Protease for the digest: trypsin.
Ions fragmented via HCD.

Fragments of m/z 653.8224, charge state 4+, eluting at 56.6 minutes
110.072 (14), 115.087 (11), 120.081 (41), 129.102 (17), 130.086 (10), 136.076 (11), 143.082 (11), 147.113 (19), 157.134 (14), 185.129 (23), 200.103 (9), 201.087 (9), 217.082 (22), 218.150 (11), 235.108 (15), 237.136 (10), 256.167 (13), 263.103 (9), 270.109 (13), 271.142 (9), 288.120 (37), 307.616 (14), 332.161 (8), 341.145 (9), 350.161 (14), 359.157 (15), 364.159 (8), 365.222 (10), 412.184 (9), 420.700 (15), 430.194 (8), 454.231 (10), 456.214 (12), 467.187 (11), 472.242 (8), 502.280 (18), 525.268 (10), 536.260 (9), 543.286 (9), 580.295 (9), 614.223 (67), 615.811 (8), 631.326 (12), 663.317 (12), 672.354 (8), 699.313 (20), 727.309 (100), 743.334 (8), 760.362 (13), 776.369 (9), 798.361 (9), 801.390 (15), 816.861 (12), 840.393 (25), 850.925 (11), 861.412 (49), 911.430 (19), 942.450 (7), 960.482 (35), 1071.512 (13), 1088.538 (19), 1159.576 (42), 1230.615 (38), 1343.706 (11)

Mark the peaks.
imm(H): 110.072
internal AA-CO: 115.087
imm(F): 120.081
y1-H2O: 129.102
y1-NH3: 130.086
internal AA: 143.082
y1: 147.113
internal LA-CO: 157.134
internal LA: 185.129
internal AQ: 200.103
internal EA: 201.087
internal SE: 217.082
y2: 218.150
b2: 237.136
internal LAA: 256.167
internal ASE-H2O: 270.109
internal AAQ: 271.142
internal ASE: 288.120
b5++: 307.616
internal AASE: 359.157
b6++: 364.159
y3: 365.222
b7++: 420.700
b8++: 456.214
b4: 467.187
y4: 502.280
y9-NH3++: 536.260
y10++: 580.295
b5: 614.223
y11++: 615.811
y5: 631.326
y12++: 672.354
a6: 699.313
b6: 727.309
y6-NH3: 743.334
y6: 760.362
b7: 840.393
y7: 861.412
b8: 911.430
y8: 960.482
y9-NH3: 1071.512
y9: 1088.538
y10: 1159.576
y11: 1230.615
y12: 1343.706

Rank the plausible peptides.
VHDDM[Oxidation]LLAASEALAAQVTEEHFAK (confident, 99%)

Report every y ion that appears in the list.
y1, y2, y3, y4, y5, y6, y7, y8, y9, y10, y11 and y12.

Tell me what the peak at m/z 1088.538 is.
Identity of m/z 1088.538: y9 - the last 9 residues (QVTEEHFAK), charge 1+.

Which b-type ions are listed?
b2, b4, b5, b6, b7 and b8.

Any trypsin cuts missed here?
The peptide contains none.